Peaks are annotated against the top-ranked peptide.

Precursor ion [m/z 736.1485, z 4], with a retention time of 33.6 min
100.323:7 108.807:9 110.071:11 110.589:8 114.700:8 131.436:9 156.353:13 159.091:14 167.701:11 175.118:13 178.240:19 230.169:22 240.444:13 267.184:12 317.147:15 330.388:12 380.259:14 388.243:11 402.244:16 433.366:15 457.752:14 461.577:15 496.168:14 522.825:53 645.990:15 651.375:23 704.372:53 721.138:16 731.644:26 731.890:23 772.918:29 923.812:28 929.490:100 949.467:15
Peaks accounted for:
H immonium: 110.071
W immonium: 159.091
y1: 175.118
intact tag: 230.169
b3++: 380.259
y3: 402.244
b6++: 522.825
b8++: 651.375
prec-H2O++++: 731.644
prec-NH3++++: 731.890
b10++: 772.918
y13++: 949.467
Possible peptides:
1. [TMT6plex]-K[TMT6plex]TAGIDEQENWHEGK[TMT6plex]ENIR - strong, 90%
Mods: a TMT 6/10/11-plex tag on the N-terminus, a TMT 6/10/11-plex tag on K1 and a TMT 6/10/11-plex tag on K15 | Explained intensity: 38% | From protein: Cytosol aminopeptidase (LAP3, A0ABI7ZES9) | Protein positions: 104-122 | Taxon: Felis catus | Measured neutral mass: 2940.565 Da | Residues whose order the peaks leave open: K1-A3, G4-D6, E7-Q8, E9-N10, W11-E16, N17-I18

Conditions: This one is from Felis catus. Conditions of this sample: material: kidney cortex. Protease for the digest: trypsin. The mass spectrometer was Orbitrap Fusion Lumos.